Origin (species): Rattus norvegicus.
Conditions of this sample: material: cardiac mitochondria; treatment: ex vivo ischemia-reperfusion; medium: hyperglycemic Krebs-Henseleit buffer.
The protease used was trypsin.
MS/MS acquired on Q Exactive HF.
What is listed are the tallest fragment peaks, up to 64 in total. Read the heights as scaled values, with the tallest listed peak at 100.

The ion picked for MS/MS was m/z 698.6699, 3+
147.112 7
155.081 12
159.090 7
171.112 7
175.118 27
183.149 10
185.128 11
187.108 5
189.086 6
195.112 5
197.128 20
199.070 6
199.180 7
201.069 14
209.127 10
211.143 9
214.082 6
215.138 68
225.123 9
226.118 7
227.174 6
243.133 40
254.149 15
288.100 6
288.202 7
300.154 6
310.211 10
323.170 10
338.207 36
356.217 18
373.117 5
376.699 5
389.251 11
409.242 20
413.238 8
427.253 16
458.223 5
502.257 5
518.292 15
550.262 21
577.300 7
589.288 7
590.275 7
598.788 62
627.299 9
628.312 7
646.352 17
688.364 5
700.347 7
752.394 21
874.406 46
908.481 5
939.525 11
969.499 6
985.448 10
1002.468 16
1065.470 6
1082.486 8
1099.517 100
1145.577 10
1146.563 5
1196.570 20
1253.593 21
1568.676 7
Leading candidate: EIIAVSC[+125.0477]GPPQC[+125.0477]QETIR
Confidence in the match: near certain, 99%
Not ruled out: none found
Mods: N-ethylmaleimide on C7 and N-ethylmaleimide on C12
Elemental formula: C89H144N24O30S2
Calculated monoisotopic mass: 2092.9922 Da
Backbone bonds with an ion: 14 of 16
Taxon: Rattus norvegicus
Measured neutral mass: 2092.988 Da
Order not fixed by the main ion series: E1-I2, S6-C7
Identified fragments:
147.112 7 ?
155.081 12 internal-GP
159.090 7 ?
171.112 7 internal-AV
175.118 27 y1
183.149 10 ?
185.128 11 internal-IA
187.108 5 internal-VS
189.086 6 ?
195.112 5 internal-PP
197.128 20 ?
199.070 6 ?
199.180 7 internal-II-CO
201.069 14 ?
209.127 10 ?
211.143 9 ?
214.082 6 ?
215.138 68 a2
225.123 9 b2-H2O
226.118 7 internal-PQ
227.174 6 internal-II
243.133 40 b2
254.149 15 ?
288.100 6 ?
288.202 7 y2
300.154 6 ?
310.211 10 ?
323.170 10 internal-PPQ
338.207 36 b3-H2O
356.217 18 b3
373.117 5 internal-SC[+125.0477]G
376.699 5 ?
389.251 11 y3
409.242 20 b4-H2O
413.238 8 ?
427.253 16 b4
458.223 5 ?
502.257 5 ?
518.292 15 y4
550.262 21 y8++
577.300 7 ?
589.288 7 ?
590.275 7 y9-NH3++
598.788 62 y9++
627.299 9 y10++
628.312 7 ?
646.352 17 y5
688.364 5 ?
700.347 7 ?
752.394 21 ?
874.406 46 y6
908.481 5 ?
939.525 11 ?
969.499 6 ?
985.448 10 ?
1002.468 16 y7
1065.470 6 ?
1082.486 8 y8-NH3
1099.517 100 y8
1145.577 10 ?
1146.563 5 ?
1196.570 20 y9
1253.593 21 y10
1568.676 7 y12